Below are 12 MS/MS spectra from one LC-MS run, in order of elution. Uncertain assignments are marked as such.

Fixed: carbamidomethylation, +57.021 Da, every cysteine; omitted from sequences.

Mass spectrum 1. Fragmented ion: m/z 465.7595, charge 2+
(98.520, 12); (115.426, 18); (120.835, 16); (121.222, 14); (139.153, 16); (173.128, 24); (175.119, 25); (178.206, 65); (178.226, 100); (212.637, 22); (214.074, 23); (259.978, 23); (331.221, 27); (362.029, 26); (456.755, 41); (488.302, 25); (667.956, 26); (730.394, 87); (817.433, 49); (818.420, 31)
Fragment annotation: y1 175.12; y3 488.30; y6 730.39; y7 817.43; a2 173.13; prec-H2O 2+ 456.76
Candidates:
- LSGGQK[+114.0429]AR	fairly confident
Molecular formula: C37H67N15O13
Backbone bonds with an ion: 4 of 7
Neutral mass: 929.504 Da

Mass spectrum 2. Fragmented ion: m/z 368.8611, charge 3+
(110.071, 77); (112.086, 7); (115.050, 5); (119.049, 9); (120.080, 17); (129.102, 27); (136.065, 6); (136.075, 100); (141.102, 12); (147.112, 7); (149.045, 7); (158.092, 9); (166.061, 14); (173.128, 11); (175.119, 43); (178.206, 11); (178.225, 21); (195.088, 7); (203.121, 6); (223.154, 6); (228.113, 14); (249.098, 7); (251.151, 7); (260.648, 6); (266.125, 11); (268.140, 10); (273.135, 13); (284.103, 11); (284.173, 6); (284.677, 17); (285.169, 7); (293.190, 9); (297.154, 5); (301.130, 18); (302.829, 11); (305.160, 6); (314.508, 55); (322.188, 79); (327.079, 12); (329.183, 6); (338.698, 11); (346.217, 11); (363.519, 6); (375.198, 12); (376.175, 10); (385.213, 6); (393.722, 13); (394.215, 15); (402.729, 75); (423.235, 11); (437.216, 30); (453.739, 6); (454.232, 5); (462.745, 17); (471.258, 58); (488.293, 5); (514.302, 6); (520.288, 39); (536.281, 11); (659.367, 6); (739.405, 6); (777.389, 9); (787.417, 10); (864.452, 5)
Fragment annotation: y1 175.12; y2 322.19; y3 423.24; y4 520.29; y4 2+ 260.65; y5 2+ 338.70; y6 2+ 402.73; y7 2+ 471.26; y7 3+ 314.51; b2 301.13; y1-NH3 158.09; y2-NH3 305.16; y5-NH3 659.37; y6-NH3 787.42; y6-H2O 2+ 393.72; y6-NH3 2+ 394.22; y7-NH3 2+ 462.75; a2 273.14; internal-HQ 266.13; internal-QR 285.17; Imm-H 110.07; Imm-R-NH3 112.09; Imm-F 120.08; Imm-Y 136.08
Candidates:
- YHQRPTFR	confident
Molecular formula: C50H73N17O12
Backbone bonds with an ion: 7 of 7
Protein's organism: Homo sapiens
Neutral mass: 1103.561 Da

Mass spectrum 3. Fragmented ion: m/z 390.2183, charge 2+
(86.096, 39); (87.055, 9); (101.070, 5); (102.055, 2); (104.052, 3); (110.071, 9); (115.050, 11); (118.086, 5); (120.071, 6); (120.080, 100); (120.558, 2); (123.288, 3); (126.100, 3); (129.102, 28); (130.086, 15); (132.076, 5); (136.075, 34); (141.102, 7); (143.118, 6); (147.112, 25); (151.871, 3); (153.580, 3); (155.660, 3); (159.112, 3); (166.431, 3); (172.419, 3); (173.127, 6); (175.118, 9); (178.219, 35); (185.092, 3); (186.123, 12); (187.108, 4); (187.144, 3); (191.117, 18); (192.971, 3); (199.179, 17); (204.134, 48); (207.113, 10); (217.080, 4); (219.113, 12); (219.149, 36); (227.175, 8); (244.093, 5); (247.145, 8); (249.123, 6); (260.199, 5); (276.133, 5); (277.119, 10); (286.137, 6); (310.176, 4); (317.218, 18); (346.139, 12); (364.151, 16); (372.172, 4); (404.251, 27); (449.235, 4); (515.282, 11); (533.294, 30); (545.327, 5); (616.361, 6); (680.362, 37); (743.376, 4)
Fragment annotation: y1 147.11; y2 204.13; y3 317.22; y4 404.25; y5 533.29; y6 680.36; b2 247.15; y1-H2O 129.10; y1-NH3 130.09; y2-H2O 186.12; y2-NH3 187.11; y5-H2O 515.28; a2 219.15; internal-ES 217.08; internal-FE-CO 249.12; internal-FE 277.12; internal-FES-H2O 346.14; internal-FES 364.15; Imm-L/I 86.10; Imm-E 102.06; Imm-F 120.08
Candidates:
- VFESIGK	confident
Molecular formula: C36H58N8O11
Backbone bonds with an ion: 6 of 6
Protein's organism: Homo sapiens
Neutral mass: 778.422 Da

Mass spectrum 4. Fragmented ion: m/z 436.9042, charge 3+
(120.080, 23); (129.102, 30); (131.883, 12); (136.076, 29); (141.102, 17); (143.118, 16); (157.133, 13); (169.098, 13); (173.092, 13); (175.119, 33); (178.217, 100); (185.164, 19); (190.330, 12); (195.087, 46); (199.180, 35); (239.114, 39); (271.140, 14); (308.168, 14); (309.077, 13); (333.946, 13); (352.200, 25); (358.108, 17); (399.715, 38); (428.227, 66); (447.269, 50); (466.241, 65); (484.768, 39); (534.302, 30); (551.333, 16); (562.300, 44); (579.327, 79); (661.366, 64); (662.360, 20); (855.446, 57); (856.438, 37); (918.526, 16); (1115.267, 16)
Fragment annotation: no assignments
Candidates: no peptide assigned
Neutral mass: 1307.691 Da

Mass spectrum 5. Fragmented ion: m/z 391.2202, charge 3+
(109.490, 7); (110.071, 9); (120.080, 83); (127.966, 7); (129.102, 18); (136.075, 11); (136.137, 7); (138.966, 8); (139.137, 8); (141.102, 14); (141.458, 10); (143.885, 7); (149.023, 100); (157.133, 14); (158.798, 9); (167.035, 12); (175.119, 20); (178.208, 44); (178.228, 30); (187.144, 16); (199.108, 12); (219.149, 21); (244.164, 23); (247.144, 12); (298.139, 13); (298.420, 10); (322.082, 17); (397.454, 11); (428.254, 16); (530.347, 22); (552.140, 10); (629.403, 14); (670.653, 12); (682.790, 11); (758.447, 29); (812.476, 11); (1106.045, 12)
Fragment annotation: no assignments
Candidates: unidentified
Neutral mass: 1170.639 Da

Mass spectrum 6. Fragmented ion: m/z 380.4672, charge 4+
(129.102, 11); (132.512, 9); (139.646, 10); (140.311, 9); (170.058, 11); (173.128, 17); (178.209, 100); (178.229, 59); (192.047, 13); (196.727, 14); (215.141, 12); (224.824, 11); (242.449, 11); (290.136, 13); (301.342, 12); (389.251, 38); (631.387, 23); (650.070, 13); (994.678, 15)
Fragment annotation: no assignments
Candidates: no confident match
Neutral mass: 1517.840 Da

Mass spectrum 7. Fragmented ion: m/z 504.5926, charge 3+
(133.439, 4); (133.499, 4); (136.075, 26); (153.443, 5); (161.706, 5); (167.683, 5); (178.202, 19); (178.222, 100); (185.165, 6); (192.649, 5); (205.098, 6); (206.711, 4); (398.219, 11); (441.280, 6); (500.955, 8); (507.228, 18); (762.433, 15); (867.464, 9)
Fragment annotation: no assignments
Candidates: no confident match
Neutral mass: 1510.756 Da

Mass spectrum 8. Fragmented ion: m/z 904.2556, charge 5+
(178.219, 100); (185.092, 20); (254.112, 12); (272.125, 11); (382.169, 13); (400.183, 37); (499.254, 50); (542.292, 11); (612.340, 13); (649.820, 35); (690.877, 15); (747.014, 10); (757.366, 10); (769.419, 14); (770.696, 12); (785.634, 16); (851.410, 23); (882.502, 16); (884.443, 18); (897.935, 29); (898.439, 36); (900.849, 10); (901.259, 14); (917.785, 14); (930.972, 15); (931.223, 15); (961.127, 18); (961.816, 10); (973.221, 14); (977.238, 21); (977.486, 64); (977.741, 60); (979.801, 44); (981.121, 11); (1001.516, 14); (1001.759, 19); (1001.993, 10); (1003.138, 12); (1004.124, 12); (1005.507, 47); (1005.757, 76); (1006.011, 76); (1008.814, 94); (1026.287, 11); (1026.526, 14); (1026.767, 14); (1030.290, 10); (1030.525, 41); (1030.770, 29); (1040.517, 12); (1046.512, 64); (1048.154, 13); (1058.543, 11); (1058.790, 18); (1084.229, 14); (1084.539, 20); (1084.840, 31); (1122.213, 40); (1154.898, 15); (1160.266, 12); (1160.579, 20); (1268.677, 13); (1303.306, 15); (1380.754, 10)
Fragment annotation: no assignments
Candidates: not identified
Neutral mass: 4516.242 Da

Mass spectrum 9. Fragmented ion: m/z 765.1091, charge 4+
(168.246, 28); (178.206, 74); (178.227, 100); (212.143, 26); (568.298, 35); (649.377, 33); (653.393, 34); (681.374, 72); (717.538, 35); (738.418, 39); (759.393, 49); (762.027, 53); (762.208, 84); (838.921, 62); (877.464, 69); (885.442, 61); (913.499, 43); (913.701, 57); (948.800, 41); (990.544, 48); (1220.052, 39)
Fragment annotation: y12 2+ 838.92; b5 568.30; b6 681.37
Candidates:
- IPLEDIPEDDDECSAWLHK[+114.0429]LYQEK	tentative
- IPLEDIPEDDDECSAWLHKLYQEK[+114.0429]	doubtful
The fragments leave the site open.
Neutral mass: 3056.407 Da

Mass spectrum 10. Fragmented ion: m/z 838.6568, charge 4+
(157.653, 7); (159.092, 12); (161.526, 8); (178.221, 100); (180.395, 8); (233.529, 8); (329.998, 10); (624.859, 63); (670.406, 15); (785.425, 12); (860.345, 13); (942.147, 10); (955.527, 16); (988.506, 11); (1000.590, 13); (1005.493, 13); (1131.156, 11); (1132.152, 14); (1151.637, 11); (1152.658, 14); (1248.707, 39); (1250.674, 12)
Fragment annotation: no assignments
Candidates: unknown
Neutral mass: 3350.598 Da

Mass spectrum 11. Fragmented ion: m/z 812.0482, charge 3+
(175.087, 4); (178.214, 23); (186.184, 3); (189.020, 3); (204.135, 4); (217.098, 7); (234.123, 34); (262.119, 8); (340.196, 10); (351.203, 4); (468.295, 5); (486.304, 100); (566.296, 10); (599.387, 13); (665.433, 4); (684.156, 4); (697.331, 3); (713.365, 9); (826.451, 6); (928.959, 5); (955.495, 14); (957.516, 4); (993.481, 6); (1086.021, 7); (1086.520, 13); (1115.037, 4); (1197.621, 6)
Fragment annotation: no assignments
Candidates: no confident match
Neutral mass: 2433.123 Da

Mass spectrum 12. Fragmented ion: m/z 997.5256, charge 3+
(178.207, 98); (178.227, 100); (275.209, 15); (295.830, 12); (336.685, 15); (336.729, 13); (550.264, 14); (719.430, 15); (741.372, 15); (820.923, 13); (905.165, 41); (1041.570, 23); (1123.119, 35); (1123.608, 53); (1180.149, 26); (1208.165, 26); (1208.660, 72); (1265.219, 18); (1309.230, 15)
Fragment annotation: no assignments
Candidates: no peptide assigned
Neutral mass: 2989.555 Da

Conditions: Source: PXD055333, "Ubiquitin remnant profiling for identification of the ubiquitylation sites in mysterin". The sample is from Homo sapiens. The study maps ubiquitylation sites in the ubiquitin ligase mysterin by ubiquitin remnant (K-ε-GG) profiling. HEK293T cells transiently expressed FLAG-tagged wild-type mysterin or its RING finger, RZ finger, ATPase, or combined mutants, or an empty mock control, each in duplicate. Experimental condition: strain: HEK293T; material: cells; genotype: mysterin wild type overexpression; extract: K-ε-GG ubiquitin remnant peptide enrichment. The digestion used trypsin. Fragment spectra were generated by HCD and measured on Orbitrap Fusion Lumos.